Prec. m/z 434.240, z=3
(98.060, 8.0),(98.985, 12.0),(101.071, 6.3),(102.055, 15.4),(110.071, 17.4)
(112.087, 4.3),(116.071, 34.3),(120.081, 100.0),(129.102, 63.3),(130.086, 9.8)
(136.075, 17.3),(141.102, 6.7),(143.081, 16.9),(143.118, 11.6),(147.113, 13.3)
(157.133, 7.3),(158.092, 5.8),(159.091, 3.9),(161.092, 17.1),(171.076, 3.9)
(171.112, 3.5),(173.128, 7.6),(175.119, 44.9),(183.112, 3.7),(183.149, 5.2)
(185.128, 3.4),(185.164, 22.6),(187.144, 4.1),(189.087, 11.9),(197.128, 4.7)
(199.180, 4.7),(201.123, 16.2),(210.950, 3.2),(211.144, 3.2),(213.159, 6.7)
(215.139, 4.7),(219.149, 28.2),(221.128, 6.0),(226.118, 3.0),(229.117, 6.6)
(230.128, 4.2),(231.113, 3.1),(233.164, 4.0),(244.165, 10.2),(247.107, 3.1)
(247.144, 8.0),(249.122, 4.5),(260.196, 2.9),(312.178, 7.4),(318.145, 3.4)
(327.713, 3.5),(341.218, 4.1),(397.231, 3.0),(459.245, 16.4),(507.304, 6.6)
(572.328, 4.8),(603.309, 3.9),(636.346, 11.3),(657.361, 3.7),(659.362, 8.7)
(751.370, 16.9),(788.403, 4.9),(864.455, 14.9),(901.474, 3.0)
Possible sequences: {"[+57.0215]-VKDLESLFHR": 0.55, "VKD[+57.0215]LESLFHR": 0.05, "none of these": 0.40}
These differ only in where the modification sits.
Annotated peaks, taking the likeliest candidate:
(98.060, 8.0) [none],(98.985, 12.0) [none],(101.071, 6.3) [none],(102.055, 15.4) [imm(E)],(110.071, 17.4) [imm(H)]
(112.087, 4.3) [imm(R-NH3)],(116.071, 34.3) [none],(120.081, 100.0) [imm(F)],(129.102, 63.3) [a1],(130.086, 9.8) [none]
(136.075, 17.3) [none],(141.102, 6.7) [none],(143.081, 16.9) [none],(143.118, 11.6) [none],(147.113, 13.3) [none]
(157.133, 7.3) [none],(158.092, 5.8) [y1-NH3],(159.091, 3.9) [none],(161.092, 17.1) [none],(171.076, 3.9) [none]
(171.112, 3.5) [none],(173.128, 7.6) [none],(175.119, 44.9) [y1],(183.112, 3.7) [none],(183.149, 5.2) [none]
(185.128, 3.4) [none],(185.164, 22.6) [none],(187.144, 4.1) [none],(189.087, 11.9) [none],(197.128, 4.7) [none]
(199.180, 4.7) [none],(201.123, 16.2) [none],(210.950, 3.2) [none],(211.144, 3.2) [none],(213.159, 6.7) [none]
(215.139, 4.7) [none],(219.149, 28.2) [none],(221.128, 6.0) [none],(226.118, 3.0) [none],(229.117, 6.6) [none]
(230.128, 4.2) [y3 2+],(231.113, 3.1) [none],(233.164, 4.0) [none],(244.165, 10.2) [none],(247.107, 3.1) [none]
(247.144, 8.0) [none],(249.122, 4.5) [none],(260.196, 2.9) [none],(312.178, 7.4) [y2],(318.145, 3.4) [none]
(327.713, 3.5) [none],(341.218, 4.1) [none],(397.231, 3.0) [none],(459.245, 16.4) [y3],(507.304, 6.6) [none]
(572.328, 4.8) [y4],(603.309, 3.9) [none],(636.346, 11.3) [none],(657.361, 3.7) [none],(659.362, 8.7) [y5]
(751.370, 16.9) [none],(788.403, 4.9) [y6],(864.455, 14.9) [none],(901.474, 3.0) [none]

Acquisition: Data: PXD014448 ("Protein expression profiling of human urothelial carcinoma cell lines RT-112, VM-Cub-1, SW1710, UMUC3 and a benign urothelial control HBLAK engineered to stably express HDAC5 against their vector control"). The sample originates from Homo sapiens. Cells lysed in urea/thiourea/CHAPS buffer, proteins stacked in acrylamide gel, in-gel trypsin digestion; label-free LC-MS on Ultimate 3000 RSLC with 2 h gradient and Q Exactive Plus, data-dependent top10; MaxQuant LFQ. Recorded for this sample: strain: UM-UC-3; material: cultured cells; genotype: HDAC5 overexpression (lentiviral); health: urothelial carcinoma; medium: DMEM GlutaMAX with 10% fetal calf serum. Proteins were subjected to digestion with trypsin. The fragmentation method was HCD.